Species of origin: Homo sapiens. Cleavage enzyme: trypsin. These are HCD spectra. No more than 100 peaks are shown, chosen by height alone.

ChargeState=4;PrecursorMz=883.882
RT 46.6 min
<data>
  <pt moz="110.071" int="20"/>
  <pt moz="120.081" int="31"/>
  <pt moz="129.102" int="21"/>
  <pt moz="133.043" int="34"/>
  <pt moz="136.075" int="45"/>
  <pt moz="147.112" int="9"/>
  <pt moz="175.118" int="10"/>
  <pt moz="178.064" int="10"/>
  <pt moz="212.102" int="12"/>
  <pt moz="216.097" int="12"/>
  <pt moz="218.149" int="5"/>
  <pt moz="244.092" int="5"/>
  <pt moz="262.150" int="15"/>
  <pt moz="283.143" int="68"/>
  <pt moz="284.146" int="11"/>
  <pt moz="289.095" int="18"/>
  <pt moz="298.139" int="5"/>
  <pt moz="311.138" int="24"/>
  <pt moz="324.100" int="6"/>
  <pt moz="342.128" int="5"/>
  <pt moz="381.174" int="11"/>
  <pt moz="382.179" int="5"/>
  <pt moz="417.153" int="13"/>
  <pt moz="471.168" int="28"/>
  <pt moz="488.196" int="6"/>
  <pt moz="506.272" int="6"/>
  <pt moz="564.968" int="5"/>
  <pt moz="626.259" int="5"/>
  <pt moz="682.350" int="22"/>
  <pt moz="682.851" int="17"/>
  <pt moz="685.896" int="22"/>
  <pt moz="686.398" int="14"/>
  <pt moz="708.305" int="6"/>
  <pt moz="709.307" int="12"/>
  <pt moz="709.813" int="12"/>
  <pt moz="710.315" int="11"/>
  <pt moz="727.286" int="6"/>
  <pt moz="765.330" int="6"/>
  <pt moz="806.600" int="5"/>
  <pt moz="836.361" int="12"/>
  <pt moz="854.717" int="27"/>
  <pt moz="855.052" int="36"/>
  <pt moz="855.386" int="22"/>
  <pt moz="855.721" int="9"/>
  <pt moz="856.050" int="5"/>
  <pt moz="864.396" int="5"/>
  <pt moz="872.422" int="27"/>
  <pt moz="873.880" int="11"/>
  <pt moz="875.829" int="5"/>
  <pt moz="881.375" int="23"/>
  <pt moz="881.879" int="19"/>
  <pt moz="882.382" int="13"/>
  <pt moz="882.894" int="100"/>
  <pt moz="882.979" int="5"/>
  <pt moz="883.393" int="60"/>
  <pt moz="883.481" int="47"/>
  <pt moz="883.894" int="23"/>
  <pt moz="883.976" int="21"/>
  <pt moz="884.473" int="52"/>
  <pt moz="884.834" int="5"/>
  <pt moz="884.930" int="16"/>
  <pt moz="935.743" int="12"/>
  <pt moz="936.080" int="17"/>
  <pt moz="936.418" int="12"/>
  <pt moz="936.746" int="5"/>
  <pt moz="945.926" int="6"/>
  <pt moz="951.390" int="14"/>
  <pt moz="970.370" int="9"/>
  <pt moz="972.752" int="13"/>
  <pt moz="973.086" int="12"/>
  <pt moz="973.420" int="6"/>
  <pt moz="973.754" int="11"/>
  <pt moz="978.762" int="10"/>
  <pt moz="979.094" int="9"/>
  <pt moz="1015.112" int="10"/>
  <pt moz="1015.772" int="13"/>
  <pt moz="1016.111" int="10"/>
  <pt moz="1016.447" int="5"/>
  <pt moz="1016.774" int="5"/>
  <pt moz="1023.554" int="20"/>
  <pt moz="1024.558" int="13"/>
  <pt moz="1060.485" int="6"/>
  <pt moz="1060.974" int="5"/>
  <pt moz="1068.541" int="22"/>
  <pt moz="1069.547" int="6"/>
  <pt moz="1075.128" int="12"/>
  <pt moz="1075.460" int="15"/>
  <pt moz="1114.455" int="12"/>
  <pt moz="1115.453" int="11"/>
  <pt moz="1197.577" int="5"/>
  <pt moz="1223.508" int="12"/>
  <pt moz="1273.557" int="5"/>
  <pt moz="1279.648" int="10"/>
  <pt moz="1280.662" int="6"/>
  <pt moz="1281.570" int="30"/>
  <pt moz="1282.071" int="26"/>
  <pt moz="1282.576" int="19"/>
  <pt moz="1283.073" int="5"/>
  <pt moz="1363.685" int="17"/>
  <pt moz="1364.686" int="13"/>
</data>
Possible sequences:
  FYC[Carbamidomethyl]QQNEPNMTTQKGPENLHYDQGC[Carbamidomethyl]QTSR isolated at M+1 (confidence 90%)
PTMs: carbamidomethylation on C3 and carbamidomethylation on C25 | Formula: C146H219N45O52S3 | Residues whose order the peaks leave open: F1-Y2, N6-E7, P8-K14, G15-L19, G24-T27
Marked peaks:
immonium H	110.071
immonium F	120.081
immonium C(cam)	133.043
immonium Y	136.075
y1	175.118
PN internal	212.102
NE-CO internal	216.097
NE internal	244.092
y2	262.150
a2	283.143
a2 13C	284.146
C[Carbamidomethyl]Q internal	289.095
b2	311.138
YC[Carbamidomethyl] internal	324.100
C[Carbamidomethyl]QQ internal	417.153
b3	471.168
y10++	626.259
y6	708.305
y6 13C	709.307
y6 13C2	710.315
b5	727.286
y7	836.361
y22+++	854.717
y22+++ 13C	855.052
y22+++ 13C2	855.386
y22+++ 13C3	855.721
y15++	881.375
y15++ 13C	881.879
y15++ 13C2	882.382
y24+++	935.743
y24+++ 13C	936.080
y24+++ 13C2	936.418
y24+++ 13C3	936.746
y8	951.390
b7	970.370
y9	1114.455
y9 13C	1115.453
y22++	1281.570
y22++ 13C	1282.071
y22++ 13C2	1282.576
y22++ 13C3	1283.073